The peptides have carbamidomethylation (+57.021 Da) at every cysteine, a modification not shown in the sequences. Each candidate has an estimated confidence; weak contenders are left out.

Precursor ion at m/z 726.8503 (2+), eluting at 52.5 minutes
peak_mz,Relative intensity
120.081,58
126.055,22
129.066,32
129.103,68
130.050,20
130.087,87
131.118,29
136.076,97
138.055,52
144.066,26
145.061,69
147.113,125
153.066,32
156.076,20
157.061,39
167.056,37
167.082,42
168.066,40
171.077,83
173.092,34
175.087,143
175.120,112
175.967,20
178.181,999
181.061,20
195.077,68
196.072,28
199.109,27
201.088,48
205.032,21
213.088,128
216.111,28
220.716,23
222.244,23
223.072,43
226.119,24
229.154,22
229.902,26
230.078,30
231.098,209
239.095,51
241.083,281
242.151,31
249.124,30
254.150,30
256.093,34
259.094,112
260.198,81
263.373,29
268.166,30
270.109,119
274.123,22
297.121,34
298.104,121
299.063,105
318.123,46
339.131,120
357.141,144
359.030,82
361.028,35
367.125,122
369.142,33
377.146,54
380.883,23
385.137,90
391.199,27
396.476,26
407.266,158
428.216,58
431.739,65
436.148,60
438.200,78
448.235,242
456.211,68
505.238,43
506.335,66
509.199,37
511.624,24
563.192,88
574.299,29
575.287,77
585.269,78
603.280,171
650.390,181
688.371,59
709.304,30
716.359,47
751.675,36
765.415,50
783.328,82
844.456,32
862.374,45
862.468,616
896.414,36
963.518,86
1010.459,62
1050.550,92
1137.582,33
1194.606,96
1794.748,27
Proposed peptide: EEGSSTPDGSVFIK
Confidence: confident, 99%
Bonds covered: 11 of 13
Precursor neutral mass: 1451.686 Da
Order taken from the database: G9-S10
Marked peaks: 147.113 = y1 | 260.198 = y2 | 407.266 = y3 | 506.335 = y4 | 650.390 = y6 | 765.415 = y7 | 862.468 = y8 | 431.739 = y8++ | 963.518 = y9 | 1050.550 = y10 | 1137.582 = y11 | 1194.606 = y12 | 259.094 = b2 | 129.103 = y1-H2O | 130.087 = y1-NH3 | 844.456 = y8-H2O | 241.083 = b2-H2O | 298.104 = b3-H2O | 385.137 = b4-H2O | 231.098 = a2 | 270.109 = internal-PDG | 357.141 = internal-PDGS | 391.199 = internal-GSVF | 456.211 = internal-PDGSV | 603.280 = internal-PDGSVF | 120.081 = immonium F
Likely co-fragmented peptide: EALQNIYDQSDR, 2+, precursor 726.35. Ions: 175.120 = y1 | 201.088 = b2 | 505.238 = y4 | 783.328 = y6 | 896.414 = y7 | 1010.459 = y8

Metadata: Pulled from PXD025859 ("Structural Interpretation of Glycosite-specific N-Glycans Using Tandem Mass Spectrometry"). The study develops StrucGP, an algorithm for interpreting site-specific N-glycan structures on intact glycopeptides from tandem mass spectra. Intact glycopeptides from mouse brain, Drosophila cells and a mixture of four standard glycoproteins were analysed, using different combinations of desalting and enrichment columns and exoglycosidase digestions (sialidase, fucosidase, hexosaminidase, galactosidase) to validate the structure assignments. Protease for the digest: trypsin. Fragmentation by HCD; spectra measured on Orbitrap Fusion Lumos.